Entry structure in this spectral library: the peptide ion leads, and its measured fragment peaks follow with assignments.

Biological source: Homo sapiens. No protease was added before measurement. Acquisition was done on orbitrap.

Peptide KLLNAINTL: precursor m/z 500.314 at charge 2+
70.064; 45
72.082; 17
74.061; 18 (imm(T))
84.045; 5
84.081; 27 (imm(K-NH3))
86.097; 100 (imm(L/I))
87.056; 7 (imm(N))
98.061; 8
101.072; 3
110.072; 4
112.088; 3
118.087; 6
120.081; 27
126.055; 8
129.103; 32
132.102; 18 (y1)
136.076; 10
157.134; 15
167.118; 4
170.093; 4
173.129; 15
185.129; 6
187.109; 23
191.118; 13
195.113; 4
197.166; 7
199.181; 15
212.857; 5
215.140; 7 (y2-H2O)
216.098; 9
219.113; 6
227.176; 5
228.135; 5
233.150; 17 (y2)
264.134; 5
284.161; 6
299.173; 14 (int(LNA))
329.183; 11 (y3-H2O)
330.167; 5 (y3-NH3)
355.269; 5 (b3)
381.190; 4
384.266; 4
411.246; 5
452.288; 4 (b4-NH3)
488.320; 8
523.327; 13 (b5-NH3)
526.602; 4
540.353; 22 (b5)
585.310; 3
603.346; 9
625.442; 5 (a6)
636.413; 4 (b6-NH3)
653.436; 17 (b6)
694.441; 5
696.355; 3
722.405; 3
731.446; 6
750.460; 4 (b7-NH3)
767.487; 6 (b7)
769.421; 6
781.472; 11
815.471; 5
823.506; 11
1152.571; 7
Chance of being right: 99%

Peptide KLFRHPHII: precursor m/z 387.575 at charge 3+
84.045; 3
84.082; 67 (imm(K-NH3))
86.097; 100 (imm(L/I))
110.072; 23 (imm(H))
115.087; 4
120.081; 12 (imm(F))
129.103; 18
132.102; 16 (y1)
136.076; 10
166.062; 3
171.113; 3
197.165; 5
199.181; 3
207.125; 19
211.647; 2
214.549; 2
226.146; 2
235.120; 16
245.187; 6 (y2)
251.150; 2
256.178; 6
274.186; 2
296.850; 3
300.505; 3
319.202; 4
328.869; 4
333.198; 4 (b5-NH3++)
338.178; 8
348.204; 3 (int(PHI))
353.230; 8
366.209; 2
380.723; 33
381.900; 4 (precursor-NH3+++)
382.245; 3 (y3)
417.262; 5 (int(LFR))
427.742; 4
428.259; 3
436.257; 55
444.771; 36
449.749; 3
450.254; 19 (b7-NH3++)
460.268; 6 (y7++)
474.264; 2
479.302; 3 (y4)
501.314; 5
526.318; 2
528.321; 3
545.350; 2 (b4)
554.321; 9 (int(LFRH))
637.395; 3
647.355; 20
654.421; 3 (a5)
665.389; 13 (b5-NH3)
675.351; 5
682.419; 12 (b5)
760.438; 6
779.468; 6 (b6)
788.431; 34
806.438; 4
871.505; 28
881.463; 6
916.528; 46 (b7)
1029.581; 4
1032.614; 12 (y8)
Chance of being right: 99%

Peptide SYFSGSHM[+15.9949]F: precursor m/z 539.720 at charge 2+
84.045; 1
84.081; 6
86.097; 6
87.056; 4
101.071; 1
110.072; 6 (imm(H))
120.081; 36 (imm(F))
129.103; 7
136.076; 18 (imm(Y))
160.076; 2
166.087; 2 (y1)
178.087; 8
187.145; 1
207.090; 2
207.113; 4 (int(FS-CO))
213.537; 1
216.123; 1
221.104; 2
223.108; 100 (a2)
225.099; 1 (int(SH))
233.166; 1
235.108; 2 (int(FS))
249.125; 1 (y2-CH4SO)
251.103; 17 (b2)
264.110; 1 (int(GSH-H2O))
267.118; 1
282.120; 3 (int(GSH))
283.145; 3
285.102; 2 (int(HM[+15.9949]))
313.123; 3 (y2)
323.146; 1
336.206; 1
341.159; 3
351.142; 2
369.153; 6 (int(SGSH))
377.722; 1
386.185; 4 (y3-CH4SO)
391.720; 2
398.172; 1 (b3)
424.198; 1
429.157; 2 (int(GSHM[+15.9949]))
450.179; 6 (y3)
452.188; 3
470.211; 2
473.217; 1 (y4-CH4SO)
488.227; 5
498.214; 4
507.268; 1
516.221; 7
530.237; 4 (y5-CH4SO)
537.214; 2 (y4)
571.265; 2
581.248; 1
594.234; 8 (y5)
599.257; 5
617.269; 11 (y6-CH4SO)
635.267; 1
645.247; 1
663.262; 5 (y6-H2O)
681.268; 19 (y6)
746.333; 3
764.338; 17 (y7-CH4SO)
810.327; 2 (y7-H2O)
828.335; 13 (y7)
Chance of being right: 99%

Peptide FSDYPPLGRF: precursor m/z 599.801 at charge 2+
84.082; 4
86.097; 36 (imm(L/I))
120.081; 100 (imm(F))
129.102; 6
131.118; 4
136.076; 46 (imm(Y))
165.055; 4
182.082; 8
207.114; 20 (a2)
217.098; 8 (b2-H2O)
235.108; 12 (b2)
242.151; 5
249.160; 11
251.104; 11
270.169; 3
295.175; 8 (y5++)
323.176; 6
332.125; 24 (b3-H2O)
343.705; 24 (y6++)
350.136; 29 (b3)
379.208; 3 (y3)
442.281; 3
485.197; 3
485.209; 2
521.316; 3 (int(PPLGR))
521.328; 2
539.316; 3
539.329; 3
539.343; 2
589.314; 6
589.329; 10
589.345; 14 (y5)
589.360; 12
589.376; 7
589.391; 3
669.355; 4
669.374; 5 (y6-NH3)
669.392; 4
686.333; 4
686.352; 13
686.371; 25
686.391; 39 (y6)
686.410; 38
686.429; 25
686.449; 12
686.468; 3
849.411; 4
849.437; 7
849.464; 9 (y7)
849.490; 7
849.517; 4
904.439; 3
922.432; 4
922.462; 5
922.492; 4
957.543; 3
957.575; 4
957.606; 3
964.456; 4
964.488; 5 (y8)
964.521; 4
1051.482; 3
1051.518; 4 (y9)
1051.555; 3
Chance of being right: 99%

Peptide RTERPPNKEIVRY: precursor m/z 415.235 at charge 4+
60.056; 15
70.029; 10
70.066; 98 (imm(P))
72.082; 38 (imm(V))
73.048; 17
74.061; 23 (imm(T))
84.045; 29 (imm(E-H2O))
84.082; 62 (imm(K-NH3))
86.097; 53 (imm(L/I))
87.056; 42 (imm(N))
88.040; 41
91.058; 13
102.056; 25 (imm(E))
112.088; 15 (imm(R-NH3))
115.087; 11
129.067; 15
129.103; 57
136.076; 16 (imm(Y))
143.082; 31
157.109; 10
171.077; 36
175.119; 14
188.104; 45
197.128; 17
199.072; 16
216.099; 24
217.083; 9
239.151; 14
272.155; 31 (b4++)
274.188; 21
314.099; 9
320.680; 39 (b5++)
321.157; 11 (y2-NH3)
326.968; 11
338.182; 23 (y2)
344.977; 53
360.869; 18
364.527; 15
365.720; 100
374.689; 13
383.204; 33 (int(ERP))
383.697; 55
387.201; 13 (b3)
387.273; 26
395.241; 11
406.207; 9
412.277; 47
420.226; 12 (y3-NH3)
437.251; 59 (y3)
499.300; 87
515.306; 14
526.275; 10 (b4-NH3)
550.337; 29 (y4)
614.329; 15
623.325; 17 (b5-NH3)
754.433; 19
806.427; 31
851.449; 65 (b7)
868.476; 43
962.514; 46 (b8-NH3)
979.546; 62 (b8)
1090.563; 42
1108.596; 39 (b9)
1193.676; 28
Chance of being right: 99%

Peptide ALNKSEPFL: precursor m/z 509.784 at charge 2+
72.081; 2
84.045; 3 (imm(E-H2O))
84.081; 2 (imm(K-NH3))
86.097; 55 (imm(L/I))
102.055; 4 (imm(E))
110.072; 12
120.081; 6 (imm(F))
128.108; 2
132.102; 28 (y1)
136.076; 5
157.134; 13 (a2)
172.999; 1
173.104; 6
173.129; 100
185.129; 4 (b2)
197.129; 5
201.124; 12
217.134; 2
221.104; 2
237.128; 2
239.115; 7
243.134; 11
245.129; 2
257.198; 3
265.118; 2
276.146; 6
279.170; 2 (y2)
294.156; 13
351.176; 1
356.695; 1
365.699; 2
367.209; 1
376.226; 2 (y3)
377.194; 5
395.204; 12
459.219; 2 (int(NKSE))
466.279; 2
476.262; 1
494.272; 3
512.267; 2
513.208; 2
515.283; 3
530.273; 3
531.219; 5
540.258; 8
556.272; 3
558.269; 5
577.311; 3
595.317; 5
625.343; 2
643.343; 4 (b6)
644.308; 4
659.314; 3
662.317; 5
669.300; 4
687.314; 11
730.390; 2
740.377; 5
758.383; 2
800.395; 5
818.405; 6
834.436; 2 (y7)
869.418; 2
887.433; 3
Chance of being right: 90%